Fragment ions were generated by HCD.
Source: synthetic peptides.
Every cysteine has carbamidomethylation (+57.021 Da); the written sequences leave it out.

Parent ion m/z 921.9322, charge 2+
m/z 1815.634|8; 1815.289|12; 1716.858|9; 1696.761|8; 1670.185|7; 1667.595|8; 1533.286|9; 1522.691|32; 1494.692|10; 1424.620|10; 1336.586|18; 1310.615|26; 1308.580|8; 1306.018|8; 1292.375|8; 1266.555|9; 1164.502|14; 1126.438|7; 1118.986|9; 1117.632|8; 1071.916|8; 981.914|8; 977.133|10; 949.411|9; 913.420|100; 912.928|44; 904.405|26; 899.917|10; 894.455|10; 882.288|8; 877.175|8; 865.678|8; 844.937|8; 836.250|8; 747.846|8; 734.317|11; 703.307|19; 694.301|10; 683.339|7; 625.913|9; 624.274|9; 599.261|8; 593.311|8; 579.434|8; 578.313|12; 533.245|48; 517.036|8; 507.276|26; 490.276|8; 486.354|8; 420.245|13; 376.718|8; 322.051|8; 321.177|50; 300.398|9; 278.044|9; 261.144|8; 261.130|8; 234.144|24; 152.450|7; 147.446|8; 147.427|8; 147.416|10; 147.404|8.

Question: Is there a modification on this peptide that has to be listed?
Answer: Nope.

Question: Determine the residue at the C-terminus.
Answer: Residue: lysine (K).

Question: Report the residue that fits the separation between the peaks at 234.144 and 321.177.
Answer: Spacing 87.033 -> serine (S), residue mass 87.032.

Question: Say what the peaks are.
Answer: y2 = 234.144; y3 = 321.177; y4 = 420.245; y5 = 507.276; b4 = 533.245; y6 = 578.313; b11-H2O^2 = 624.274; b13-H2O^2 = 703.307; b6 = 734.317; y9 = 894.455; prec-H2O^2 = 912.928; prec-NH3^2 = 913.420; b8 = 949.411; b10 = 1164.502; y13 = 1310.615; b12 = 1336.586; a14 = 1494.692; b14 = 1522.691; b16 = 1696.761

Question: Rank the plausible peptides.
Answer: RNFDNSSQNTTASVSSK
Confidence: high
Runners-up: none found